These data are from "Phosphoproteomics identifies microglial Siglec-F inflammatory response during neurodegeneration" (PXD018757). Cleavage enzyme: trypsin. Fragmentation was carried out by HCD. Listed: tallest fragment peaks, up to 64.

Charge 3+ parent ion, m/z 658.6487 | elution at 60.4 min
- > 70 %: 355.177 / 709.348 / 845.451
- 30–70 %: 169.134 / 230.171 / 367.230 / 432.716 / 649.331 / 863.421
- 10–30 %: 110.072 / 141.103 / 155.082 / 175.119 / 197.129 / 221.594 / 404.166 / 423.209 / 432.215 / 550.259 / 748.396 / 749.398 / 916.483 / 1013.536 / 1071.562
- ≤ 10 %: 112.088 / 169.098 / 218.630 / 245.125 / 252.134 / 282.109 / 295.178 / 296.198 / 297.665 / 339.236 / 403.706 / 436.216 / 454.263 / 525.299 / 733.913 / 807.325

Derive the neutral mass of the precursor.
The expression (m/z − 1.00728) × 3 evaluates to 1972.924 Da.

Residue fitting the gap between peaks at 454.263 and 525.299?
The distance between the peaks is 71.036, which fits the residue mass of alanine (A), 71.037.

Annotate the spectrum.
110.07 = immonium H; 112.09 = immonium R-NH3; 141.10 = internal PA-CO; 155.08 = internal PG; 169.10 = internal PA; 169.13 = internal PV-CO; 175.12 = y(1); 197.13 = internal PV; 218.63 = b(2)-H2O(2+); 230.17 = whole tag; 245.13 = y(2)-NH3; 252.13 = internal PGP; 296.20 = internal PVV; 297.67 = b(4)-H3PO4(2+); 339.24 = a(1); 355.18 = b(5)-H3PO4(2+); 367.23 = b(1); 403.71 = b(6)-H3PO4(2+); 404.17 = b(5)(2+); 432.22 = b(7)-H3PO4(2+); 436.22 = y(4); 454.26 = b(2); 525.30 = b(3); 550.26 = y(5); 649.33 = y(6); 709.35 = b(5)-H3PO4; 748.40 = y(7); 807.33 = b(5); 845.45 = y(8); 863.42 = b(7)-H3PO4; 916.48 = y(9); 1013.54 = y(10)

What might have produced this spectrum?
1. [TMT6plex]-HSAS[Phospho]DPGPAPVVNSSSR, probability 0.98

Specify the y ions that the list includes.
y1, y4, y5, y6, y7, y8, y9 and y10.

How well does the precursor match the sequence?
The error is +1.8 ppm relative to the theoretical m/z of 658.6475.

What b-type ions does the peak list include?
b1, b2, b3 and b5.

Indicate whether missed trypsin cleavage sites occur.
No missed sites.